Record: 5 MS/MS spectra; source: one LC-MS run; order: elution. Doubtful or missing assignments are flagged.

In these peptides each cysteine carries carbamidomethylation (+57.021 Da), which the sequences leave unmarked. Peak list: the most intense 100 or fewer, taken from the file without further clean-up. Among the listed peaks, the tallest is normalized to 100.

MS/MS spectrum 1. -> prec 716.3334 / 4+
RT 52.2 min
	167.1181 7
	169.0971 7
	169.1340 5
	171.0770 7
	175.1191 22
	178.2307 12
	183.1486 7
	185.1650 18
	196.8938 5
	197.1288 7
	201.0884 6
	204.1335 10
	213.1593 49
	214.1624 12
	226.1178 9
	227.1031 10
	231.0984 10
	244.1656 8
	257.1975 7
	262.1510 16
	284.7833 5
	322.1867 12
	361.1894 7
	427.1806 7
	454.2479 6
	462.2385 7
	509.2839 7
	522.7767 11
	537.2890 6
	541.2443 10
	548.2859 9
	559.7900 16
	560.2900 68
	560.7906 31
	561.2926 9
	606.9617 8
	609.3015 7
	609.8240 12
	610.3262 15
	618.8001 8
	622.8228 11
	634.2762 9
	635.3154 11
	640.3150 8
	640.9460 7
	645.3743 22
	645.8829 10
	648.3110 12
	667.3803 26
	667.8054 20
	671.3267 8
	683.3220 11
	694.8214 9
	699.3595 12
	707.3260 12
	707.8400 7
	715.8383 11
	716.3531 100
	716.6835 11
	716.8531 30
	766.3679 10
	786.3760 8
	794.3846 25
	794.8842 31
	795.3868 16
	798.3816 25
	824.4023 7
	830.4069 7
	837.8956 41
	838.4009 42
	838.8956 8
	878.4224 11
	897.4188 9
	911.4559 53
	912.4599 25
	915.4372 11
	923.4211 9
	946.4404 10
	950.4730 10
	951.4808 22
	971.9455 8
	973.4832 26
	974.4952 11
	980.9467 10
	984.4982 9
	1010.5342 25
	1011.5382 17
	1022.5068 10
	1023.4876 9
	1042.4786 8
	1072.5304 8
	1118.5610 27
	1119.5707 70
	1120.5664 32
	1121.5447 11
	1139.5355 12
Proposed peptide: KKNVTESS[Phospho]SFSGGDNPHVLYSPEFR
Confidence: 0.30
Lower-ranked matches: KKNVTES[Phospho]SSFSGGDNPHVLYSPEFR, probability 0.30; KKNVT[Phospho]ESSSFSGGDNPHVLYSPEFR, probability 0.20; KKNVTESSS[Phospho]FSGGDNPHVLYSPEFR, probability 0.20
Same sequence; the site is what is uncertain.
Organism: Mus musculus
Measured neutral mass: 2861.304 Da
Assignments for the leading candidate: y1 (175.1191) | y3²⁺ (226.1178) | b2 (257.1975) | y2 (322.1867) | y4 (548.2859) | y10²⁺ (622.8228) | y5 (635.3154) | y11-NH3²⁺ (671.3267) | y14²⁺ (794.3846) | y14²⁺ M+1 (794.8842) | y14²⁺ M+2 (795.3868) | y6 (798.3816) | y15²⁺ (837.8956) | y15²⁺ M+1 (838.4009) | y15²⁺ M+2 (838.8956) | y7 (911.4559) | y7 M+1 (912.4599) | y17-NH3²⁺ (946.4404) | y8 (1010.5342) | y8 M+1 (1011.5382)

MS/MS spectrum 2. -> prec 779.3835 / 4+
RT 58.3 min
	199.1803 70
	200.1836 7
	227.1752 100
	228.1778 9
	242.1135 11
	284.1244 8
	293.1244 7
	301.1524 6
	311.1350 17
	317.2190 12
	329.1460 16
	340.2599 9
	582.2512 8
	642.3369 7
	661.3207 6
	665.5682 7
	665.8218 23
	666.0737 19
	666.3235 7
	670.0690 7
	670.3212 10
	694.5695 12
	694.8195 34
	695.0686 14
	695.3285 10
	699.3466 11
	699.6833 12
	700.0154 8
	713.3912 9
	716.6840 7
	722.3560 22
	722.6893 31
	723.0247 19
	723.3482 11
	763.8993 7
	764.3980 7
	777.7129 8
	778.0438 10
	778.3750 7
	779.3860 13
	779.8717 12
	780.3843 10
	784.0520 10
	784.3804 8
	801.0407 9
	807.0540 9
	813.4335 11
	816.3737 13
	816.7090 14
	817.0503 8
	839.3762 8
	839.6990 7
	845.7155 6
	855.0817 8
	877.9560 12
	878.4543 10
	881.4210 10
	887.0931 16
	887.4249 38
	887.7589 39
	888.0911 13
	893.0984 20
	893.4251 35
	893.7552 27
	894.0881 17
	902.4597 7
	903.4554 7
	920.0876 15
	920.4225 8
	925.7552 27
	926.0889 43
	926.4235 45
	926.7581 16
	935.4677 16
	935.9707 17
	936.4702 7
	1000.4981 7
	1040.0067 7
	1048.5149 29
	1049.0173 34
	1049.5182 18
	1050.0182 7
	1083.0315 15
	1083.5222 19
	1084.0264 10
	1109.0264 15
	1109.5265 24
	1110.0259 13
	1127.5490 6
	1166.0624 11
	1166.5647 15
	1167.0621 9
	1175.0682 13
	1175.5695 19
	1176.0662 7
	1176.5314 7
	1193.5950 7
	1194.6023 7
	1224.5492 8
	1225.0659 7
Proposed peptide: LLLPGSSPSS[Phospho]PEDEVKDREGEVTASHGLK
Confidence: 0.95
Lower-ranked matches: none found
Molecular formula: C129H213N36O51P
Explained intensity: 49%
Organism: Mus musculus
Measured neutral mass: 3113.505 Da
Assignments: a2 (199.1803) | a2 M+1 (200.1836) | b2 (227.1752) | b2 M+1 (228.1778) | int. PGS (242.1135) | y3 (317.2190) | int. PGSS (329.1460) | b3 (340.2599) | y12²⁺ (642.3369) | y26⁴⁺ (694.5695) | y26⁴⁺ M+1 (694.8195) | y26⁴⁺ M+2 (695.0686) | y19³⁺ (699.3466) | y19³⁺ M+1 (699.6833) | y19³⁺ M+2 (700.0154) | y7 (713.3912) | y14²⁺ (763.8993) | y14²⁺ M+1 (764.3980) | y15²⁺ (813.4335) | y22³⁺ (816.3737) | y22³⁺ M+1 (816.7090) | y22³⁺ M+2 (817.0503) | y16²⁺ (877.9560) | y16²⁺ M+1 (878.4543) | y26³⁺ (925.7552) | y26³⁺ M+1 (926.0889) | y26³⁺ M+2 (926.4235) | y26³⁺ M+3 (926.7581) | y17²⁺ (935.4677) | y17²⁺ M+1 (935.9707) | y17²⁺ M+2 (936.4702) | y19²⁺ (1048.5149) | y19²⁺ M+1 (1049.0173) | y19²⁺ M+2 (1049.5182) | y19²⁺ M+3 (1050.0182) | y20-H3PO4²⁺ (1083.0315) | y22-H3PO4²⁺ (1175.0682) | y22-H3PO4²⁺ M+1 (1175.5695) | y22-H3PO4²⁺ M+2 (1176.0662)

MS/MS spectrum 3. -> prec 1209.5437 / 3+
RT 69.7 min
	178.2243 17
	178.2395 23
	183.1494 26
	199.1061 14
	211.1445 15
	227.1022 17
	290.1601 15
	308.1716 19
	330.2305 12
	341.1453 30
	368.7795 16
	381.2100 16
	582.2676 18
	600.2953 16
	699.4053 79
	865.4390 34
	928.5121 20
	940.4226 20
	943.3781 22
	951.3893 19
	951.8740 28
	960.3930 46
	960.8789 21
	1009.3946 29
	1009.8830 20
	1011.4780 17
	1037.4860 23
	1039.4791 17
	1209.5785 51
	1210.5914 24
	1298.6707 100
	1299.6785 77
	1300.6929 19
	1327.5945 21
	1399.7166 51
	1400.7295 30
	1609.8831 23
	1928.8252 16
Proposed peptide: GIHNFRAS[Phospho]GDYDNDCTNPITPLCTQPDQVIK
Confidence: 0.85
Lower-ranked matches: none found
Molecular formula: C150H233N44O55PS2
Explained intensity: 61%
Organism: Mus musculus
Measured neutral mass: 3625.609 Da
Assignments: int. PI-CO (183.1494) | int. TP (199.1061) | int. PI (211.1445) | b3-H2O (290.1601) | b3 (308.1716) | int. QPD (341.1453) | y6 (699.4053) | b8-H3PO4 (865.4390) | y8 (928.5121) | b17-H3PO4²⁺ (960.3930) | b17²⁺ (1009.3946) | b10-H3PO4 (1037.4860) | y11 (1298.6707) | y11 M+1 (1299.6785) | y11 M+2 (1300.6929) | y12 (1399.7166) | y12 M+1 (1400.7295) | y14 (1609.8831)

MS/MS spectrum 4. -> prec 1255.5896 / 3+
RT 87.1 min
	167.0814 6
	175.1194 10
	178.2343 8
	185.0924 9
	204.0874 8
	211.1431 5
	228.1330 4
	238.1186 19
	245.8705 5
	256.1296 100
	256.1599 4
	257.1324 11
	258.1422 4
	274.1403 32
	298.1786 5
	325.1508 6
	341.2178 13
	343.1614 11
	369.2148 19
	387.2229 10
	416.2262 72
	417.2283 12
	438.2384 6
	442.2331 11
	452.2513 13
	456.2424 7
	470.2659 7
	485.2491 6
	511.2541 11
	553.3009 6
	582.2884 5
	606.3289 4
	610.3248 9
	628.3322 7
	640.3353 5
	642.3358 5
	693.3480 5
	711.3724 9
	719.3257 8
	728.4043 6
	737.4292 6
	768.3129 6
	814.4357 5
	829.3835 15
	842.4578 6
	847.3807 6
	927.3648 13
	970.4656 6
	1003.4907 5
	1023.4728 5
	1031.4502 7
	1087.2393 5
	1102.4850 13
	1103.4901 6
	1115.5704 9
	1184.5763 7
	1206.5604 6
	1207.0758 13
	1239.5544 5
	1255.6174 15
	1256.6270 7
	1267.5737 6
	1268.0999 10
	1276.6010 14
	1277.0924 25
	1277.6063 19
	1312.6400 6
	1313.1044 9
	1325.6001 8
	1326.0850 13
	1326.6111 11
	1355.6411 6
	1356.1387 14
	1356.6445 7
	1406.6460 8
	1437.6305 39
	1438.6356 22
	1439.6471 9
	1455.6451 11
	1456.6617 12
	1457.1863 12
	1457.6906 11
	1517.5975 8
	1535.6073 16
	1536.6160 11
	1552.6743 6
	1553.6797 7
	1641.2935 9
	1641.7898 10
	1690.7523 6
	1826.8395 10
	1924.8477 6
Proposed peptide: SSVLPSALTTSAPSSAVSVVSSVDPTHASDTGGES[Phospho]PGSR
Confidence: 0.85
Lower-ranked matches: none found
Molecular formula: C152H251N44O65P
Explained intensity: 61%
Organism: Mus musculus
Measured neutral mass: 3763.747 Da
Assignments: int. PS-H2O (167.0814) | y1 (175.1194) | int. PS (185.0924) | int. LP (211.1431) | b3-H2O (256.1296) | b3-H2O M+1 (257.1324) | b3 (274.1403) | int. LPS (298.1786) | int. SAPS (343.1614) | b4-H2O (369.2148) | b4 (387.2229) | y4 (416.2262) | y4 M+1 (417.2283) | int. PSSAV (442.2331) | y5-H3PO4 (485.2491) | b6-H2O (553.3009) | b7 (642.3358) | y15-H3PO4²⁺ (719.3257) | b8-H2O (737.4292) | y15²⁺ (768.3129) | y9-H3PO4 (829.3835) | y9 (927.3648) | y11-H3PO4 (1031.4502) | y12-H3PO4 (1102.4850) | y12-H3PO4 M+1 (1103.4901) | y25-H3PO4²⁺ (1184.5763) | y13-H3PO4 (1239.5544) | y27-H3PO4²⁺ (1276.6010) | y27-H3PO4²⁺ M+1 (1277.0924) | y27²⁺ (1325.6001) | y29-H3PO4²⁺ (1355.6411) | y29-H3PO4²⁺ M+1 (1356.1387) | y29-H3PO4²⁺ M+2 (1356.6445) | y15-H3PO4 (1437.6305) | y15-H3PO4 M+1 (1438.6356) | y15-H3PO4 M+2 (1439.6471) | y31-H3PO4²⁺ (1456.6617) | y15-H2O (1517.5975) | y15 (1535.6073) | y15 M+1 (1536.6160) | y16-H3PO4 (1552.6743) | y32-NH3²⁺ (1553.6797) | y20-H3PO4 (1924.8477)

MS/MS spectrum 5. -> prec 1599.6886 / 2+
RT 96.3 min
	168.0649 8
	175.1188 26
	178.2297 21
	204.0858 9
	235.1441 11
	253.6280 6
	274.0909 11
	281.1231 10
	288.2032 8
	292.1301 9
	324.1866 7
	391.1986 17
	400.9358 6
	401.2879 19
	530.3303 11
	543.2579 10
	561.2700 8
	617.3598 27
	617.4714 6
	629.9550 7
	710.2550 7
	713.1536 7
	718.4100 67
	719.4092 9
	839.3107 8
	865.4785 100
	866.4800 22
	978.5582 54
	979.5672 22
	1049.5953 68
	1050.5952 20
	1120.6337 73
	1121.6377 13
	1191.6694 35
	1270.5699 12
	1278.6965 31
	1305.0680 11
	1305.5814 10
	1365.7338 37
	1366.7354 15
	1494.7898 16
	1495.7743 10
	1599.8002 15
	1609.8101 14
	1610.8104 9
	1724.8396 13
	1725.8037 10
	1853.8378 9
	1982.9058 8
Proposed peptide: VYQTS[Phospho]PTDEDEEDDESSAAALFTSELLR
Confidence: 0.90
Lower-ranked matches: VYQT[Phospho]SPTDEDEEDDESSAAALFTSELLR, probability 0.05
Same sequence; the site is what is uncertain.
Molecular formula: C131H201N32O59P
Explained intensity: 82%
Organism: Mus musculus
Measured neutral mass: 3197.363 Da
Assignments for the leading candidate: y1 (175.1188) | a2 (235.1441) | y2 (288.2032) | int. YQ (292.1301) | b3 (391.1986) | y3 (401.2879) | y4 (530.3303) | b5-H3PO4 (561.2700) | y5 (617.3598) | y6 (718.4100) | y6 M+1 (719.4092) | y7 (865.4785) | y7 M+1 (866.4800) | y8 (978.5582) | y8 M+1 (979.5672) | y9 (1049.5953) | y9 M+1 (1050.5952) | y10 (1120.6337) | y10 M+1 (1121.6377) | y11 (1191.6694) | y23²⁺ (1270.5699) | y12 (1278.6965) | y24-H3PO4²⁺ (1305.0680) | y13 (1365.7338) | y13 M+1 (1366.7354) | y14 (1494.7898) | y15 (1609.8101) | y15 M+1 (1610.8104) | y16 (1724.8396) | y18 (1982.9058)

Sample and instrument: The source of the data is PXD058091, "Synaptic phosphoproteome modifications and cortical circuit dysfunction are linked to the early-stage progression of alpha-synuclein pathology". The specimen is from Mus musculus. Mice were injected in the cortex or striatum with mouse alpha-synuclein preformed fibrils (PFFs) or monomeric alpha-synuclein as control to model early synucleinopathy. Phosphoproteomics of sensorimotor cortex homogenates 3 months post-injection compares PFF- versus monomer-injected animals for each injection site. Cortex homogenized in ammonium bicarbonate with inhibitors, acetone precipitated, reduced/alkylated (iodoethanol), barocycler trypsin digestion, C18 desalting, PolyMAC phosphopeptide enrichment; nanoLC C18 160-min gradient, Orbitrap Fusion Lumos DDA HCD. Experimental condition: strain: C57; material: sensorimotor cortex homogenate; treatment: monomeric alpha-synuclein (control); time: 3 months post-injection; extract: phosphopeptide enrichment (PolyMAC). Protease: trypsin. Fragmentation: HCD; instrument: Orbitrap Fusion Lumos.